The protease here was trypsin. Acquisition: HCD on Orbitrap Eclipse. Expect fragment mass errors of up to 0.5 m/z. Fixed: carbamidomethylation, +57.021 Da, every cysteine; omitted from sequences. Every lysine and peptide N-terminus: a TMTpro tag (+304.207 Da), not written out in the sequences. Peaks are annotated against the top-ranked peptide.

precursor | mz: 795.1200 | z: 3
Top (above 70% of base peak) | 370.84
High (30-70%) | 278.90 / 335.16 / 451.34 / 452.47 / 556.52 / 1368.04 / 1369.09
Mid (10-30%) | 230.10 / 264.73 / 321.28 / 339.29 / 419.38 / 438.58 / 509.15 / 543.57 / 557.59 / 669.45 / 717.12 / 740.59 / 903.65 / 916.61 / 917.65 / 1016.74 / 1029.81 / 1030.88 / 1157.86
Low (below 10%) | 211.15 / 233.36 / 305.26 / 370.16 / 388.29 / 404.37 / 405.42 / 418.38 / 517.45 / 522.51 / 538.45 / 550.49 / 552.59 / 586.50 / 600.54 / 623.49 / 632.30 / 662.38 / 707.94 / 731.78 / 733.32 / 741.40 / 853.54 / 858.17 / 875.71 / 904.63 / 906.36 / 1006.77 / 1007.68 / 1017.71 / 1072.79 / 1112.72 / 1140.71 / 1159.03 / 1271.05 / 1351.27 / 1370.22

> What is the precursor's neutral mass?
From (m/z − 1.00728) × 3 we get 2382.338 Da.

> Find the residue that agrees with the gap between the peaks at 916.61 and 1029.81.
With a residue mass of 113.08, leucine or isoleucine (L/I) matches the gap of 113.20.

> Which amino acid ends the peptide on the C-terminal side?
Residue: arginine (R).

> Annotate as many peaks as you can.
278.90  b_2²⁺
335.16  b_3²⁺
370.84  b_4²⁺
419.38  b_1
452.47  b_5²⁺
509.15  b_6²⁺
538.45  b_2-H2O
556.52  b_2
669.45  b_3
740.59  b_4
741.40  b_4+i
858.17  y_15²⁺
875.71  a_5
903.65  b_5
904.63  b_5+i
916.61  y_8
1016.74  b_6
1017.71  b_6+i
1029.81  y_9
1140.71  y_10-NH3
1157.86  y_10
1159.03  y_10+i
1368.04  y_12
1369.09  y_12+i

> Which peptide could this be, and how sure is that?
NHIAYIPIQIGNLTNLER [0.99]

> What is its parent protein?
Volume-regulated anion channel subunit LRRC8A (Lrrc8a, Q80WG5), residues 649 to 666.